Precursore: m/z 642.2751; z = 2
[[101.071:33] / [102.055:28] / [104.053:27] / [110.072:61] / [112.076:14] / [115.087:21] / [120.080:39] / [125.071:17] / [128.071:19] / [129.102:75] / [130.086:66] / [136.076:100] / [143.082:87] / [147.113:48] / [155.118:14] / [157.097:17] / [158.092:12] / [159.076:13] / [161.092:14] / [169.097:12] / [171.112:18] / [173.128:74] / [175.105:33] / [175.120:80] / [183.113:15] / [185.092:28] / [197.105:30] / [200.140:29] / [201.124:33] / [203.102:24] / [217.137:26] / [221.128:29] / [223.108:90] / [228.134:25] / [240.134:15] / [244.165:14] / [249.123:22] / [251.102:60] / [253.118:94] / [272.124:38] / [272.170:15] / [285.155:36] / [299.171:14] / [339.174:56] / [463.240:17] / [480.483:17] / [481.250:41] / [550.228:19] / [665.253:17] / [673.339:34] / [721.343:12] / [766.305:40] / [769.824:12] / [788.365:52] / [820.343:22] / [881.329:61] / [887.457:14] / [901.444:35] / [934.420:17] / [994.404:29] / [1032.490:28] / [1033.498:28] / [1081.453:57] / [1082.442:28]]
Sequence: TTSLDTDEMDR
Confidence: very high
Mods: none
Elemental formula: C49H82N14O24S
Share of listed intensity explained: 22%
Backbone bonds with an ion: 7 of 10
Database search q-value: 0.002
Protein match: Caper, isoform A (Caper, Q9VM49)
Residues: 419-429
Organism: Drosophila melanogaster
Termini: one end was not made by the enzyme
Order not fixed by the main ion series: S3-L4, E8-M9
Peak assignments: 102.055 (Imm-E) | 104.053 (Imm-M) | 158.092 (y1-NH3) | 175.105 (a2) | 175.120 (y1) | 185.092 (b2-H2O) | 203.102 (b2) | 272.124 (b3-H2O) | 550.228 (y4) | 665.253 (y5) | 766.305 (y6) | 881.329 (y7) | 994.404 (b9) | 1081.453 (y9)

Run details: The sample comes from Drosophila melanogaster. Digestion was done with trypsin. Recorded with HCD fragmentation (instrument: Q Exactive).